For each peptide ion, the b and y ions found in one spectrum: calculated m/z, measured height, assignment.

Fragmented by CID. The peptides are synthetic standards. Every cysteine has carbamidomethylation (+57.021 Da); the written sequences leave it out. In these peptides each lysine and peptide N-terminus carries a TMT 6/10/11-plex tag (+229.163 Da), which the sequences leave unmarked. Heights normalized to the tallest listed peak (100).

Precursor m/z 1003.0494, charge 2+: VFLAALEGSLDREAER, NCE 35
329.2386 (5) [b(1)]
375.1987 (11) [y(3)]
476.3070 (17) [b(2)]
488.2463 (6) [y(8)(2+)]
504.2412 (25) [y(4)]
516.7571 (3) [y(9)(2+)]
589.3911 (19) [b(3)]
637.8204 (3) [y(11)(2+)]
660.4282 (63) [b(4)]
673.3389 (3) [y(12)(2+)]
708.8575 (5) [y(13)(2+)]
731.4653 (35) [b(5)]
765.3995 (2) [y(14)(2+)]
775.3693 (5) [y(6)]
815.9537 (6) [b(13)(2+)]
838.9338 (6) [y(15)(2+)]
844.5494 (30) [b(6)]
851.4723 (10) [b(14)(2+)]
888.4534 (13) [y(7)]
915.9936 (40) [b(15)(2+)]
973.5920 (100) [b(7)]
975.4854 (29) [y(8)]
1030.6134 (10) [b(8)]
1032.5068 (29) [y(9)]
1117.6455 (10) [b(9)]
1161.5494 (5) [y(10)]
1230.7295 (5) [b(10)]
1274.6335 (8) [y(11)]
1345.7565 (78) [b(11)]
1416.7078 (6) [y(13)]
1501.8575 (14) [b(12)]
1529.7919 (6) [y(14)]
1630.9001 (21) [b(13)]
1676.8602 (3) [y(15)]
1701.9373 (3) [b(14)]
1830.9799 (27) [b(15)]

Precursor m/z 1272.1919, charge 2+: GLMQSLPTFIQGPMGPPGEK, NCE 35
376.2757 (9) [y(1)]
400.2757 (1) [b(2)]
505.3183 (8) [y(2)]
531.3162 (14) [b(3)]
562.3398 (16) [y(3)]
659.3926 (42) [y(4)]
670.3657 (2) [y(11)(2+)]
743.8999 (5) [y(12)(2+)]
746.4068 (49) [b(5)]
756.4453 (71) [y(5)]
813.4668 (38) [y(6)]
842.9501 (6) [y(14)(2+)]
859.4909 (96) [b(6)]
899.4922 (17) [y(15)(2+)]
944.5073 (30) [y(7)]
956.5436 (3) [b(7)]
1007.0375 (2) [y(17)(2+)]
1041.5601 (37) [y(8)]
1057.5913 (12) [b(8)]
1072.5577 (28) [y(18)(2+)]
1098.5815 (75) [y(9)]
1204.6598 (22) [b(9)]
1226.6400 (36) [y(10)]
1317.7438 (32) [b(10)]
1339.7241 (21) [y(11)]
1445.8024 (36) [b(11)]
1486.7926 (20) [y(12)]
1502.8239 (17) [b(12)]
1587.8402 (3) [y(13)]
1684.8929 (100) [y(14)]
1730.9171 (19) [b(14)]
1787.9386 (14) [b(15)]
1797.9771 (13) [y(15)]
1885.0090 (11) [y(16)]

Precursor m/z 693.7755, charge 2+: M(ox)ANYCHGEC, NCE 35
365.1125 (1) [y(3)]
502.1714 (5) [y(4)]
511.7229 (4) [b(6)(2+)]
540.2336 (5) [b(7)(2+)]
562.2856 (2) [b(3)]
604.7549 (23) [b(8)(2+)]
662.2021 (100) [y(5)]
725.3490 (2) [b(4)]
885.3796 (4) [b(5)]
1022.4385 (3) [b(6)]

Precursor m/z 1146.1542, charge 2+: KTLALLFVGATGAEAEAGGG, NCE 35
461.1991 (1) [y(6)]
587.4281 (10) [b(1)]
590.2416 (2) [y(7)]
661.2787 (2) [y(8)]
688.4758 (6) [b(2)]
718.3002 (5) [y(9)]
736.9839 (24) [b(10)(2+)]
787.5078 (20) [b(11)(2+)]
801.5599 (12) [b(3)]
816.0184 (11) [b(12)(2+)]
819.3479 (8) [y(10)]
851.5370 (30) [b(13)(2+)]
872.5970 (19) [b(4)]
890.3850 (6) [y(11)]
916.0583 (69) [b(14)(2+)]
947.4065 (12) [y(12)]
951.5768 (49) [b(15)(2+)]
985.6810 (33) [b(5)]
1016.0981 (100) [b(16)(2+)]
1046.4749 (9) [y(13)]
1051.6167 (85) [b(17)(2+)]
1080.1274 (30) [b(18)(2+)]
1098.7651 (50) [b(6)]
1108.6382 (58) [b(19)(2+)]
1193.5433 (5) [y(14)]
1245.8335 (40) [b(7)]
1306.6273 (5) [y(15)]
1344.9019 (65) [b(8)]
1401.9233 (13) [b(9)]
1419.7114 (2) [y(16)]
1472.9604 (19) [b(10)]
1490.7485 (2) [y(17)]
1574.0082 (13) [b(11)]
1603.8326 (1) [y(18)]
1631.0297 (2) [b(12)]
1702.0668 (7) [b(13)]
1704.8802 (2) [y(19)]
1831.1094 (4) [b(14)]
1902.1465 (1) [b(15)]

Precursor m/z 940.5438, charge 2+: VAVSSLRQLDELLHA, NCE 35
329.2386 (4) [b(1)]
340.1979 (3) [y(3)]
400.2757 (5) [b(2)]
453.2820 (1) [y(4)]
471.8003 (3) [b(7)(2+)]
499.3441 (5) [b(3)]
535.8296 (1) [b(8)(2+)]
582.3246 (11) [y(5)]
586.3762 (4) [b(4)]
592.3716 (1) [b(9)(2+)]
649.8851 (18) [b(10)(2+)]
673.4082 (3) [b(5)]
691.3754 (7) [y(12)(2+)]
697.3515 (4) [y(6)]
714.4064 (25) [b(11)(2+)]
770.9484 (60) [b(12)(2+)]
776.4281 (1) [y(14)(2+)]
786.4922 (5) [b(6)]
810.4356 (4) [y(7)]
827.4905 (100) [b(13)(2+)]
896.0200 (91) [b(14)(2+)]
1070.6520 (3) [b(8)]
1094.5953 (2) [y(9)]
1183.7361 (6) [b(9)]
1207.6793 (1) [y(10)]
1294.7114 (3) [y(11)]
1298.7629 (35) [b(10)]
1381.7434 (7) [y(12)]
1427.8055 (9) [b(11)]
1480.8118 (3) [y(13)]
1540.8896 (8) [b(12)]
1551.8489 (7) [y(14)]
1653.9736 (37) [b(13)]

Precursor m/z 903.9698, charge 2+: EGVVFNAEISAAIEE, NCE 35
277.1030 (6) [y(2)]
359.2128 (6) [b(1)]
390.1871 (18) [y(3)]
416.2343 (6) [b(2)]
461.2242 (15) [y(4)]
515.3027 (18) [b(3)]
532.2613 (12) [y(5)]
614.3711 (33) [b(4)]
619.2933 (36) [y(6)]
732.3774 (30) [y(7)]
761.4395 (30) [b(5)]
861.4200 (36) [y(8)]
875.4824 (82) [b(6)]
932.4571 (6) [y(9)]
946.5195 (24) [b(7)]
1046.5000 (15) [y(10)]
1075.5621 (48) [b(8)]
1188.6462 (100) [b(9)]
1193.5685 (24) [y(11)]
1275.6782 (27) [b(10)]
1292.6368 (88) [y(12)]
1346.7153 (36) [b(11)]
1417.7524 (45) [b(12)]
1448.7268 (12) [y(14)]
1530.8365 (27) [b(13)]

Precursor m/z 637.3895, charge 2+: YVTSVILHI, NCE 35
269.1608 (24) [y(2)]
382.2449 (9) [y(3)]
393.2336 (2) [b(1)]
492.3019 (2) [b(2)]
495.3289 (4) [y(4)]
571.8422 (100) [b(8)(2+)]
593.3496 (12) [b(3)]
594.3973 (3) [y(5)]
680.3817 (4) [b(4)]
681.4294 (1) [y(6)]
779.4501 (21) [b(5)]
782.4771 (1) [y(7)]
881.5455 (1) [y(8)]
892.5341 (47) [b(6)]
1005.6182 (92) [b(7)]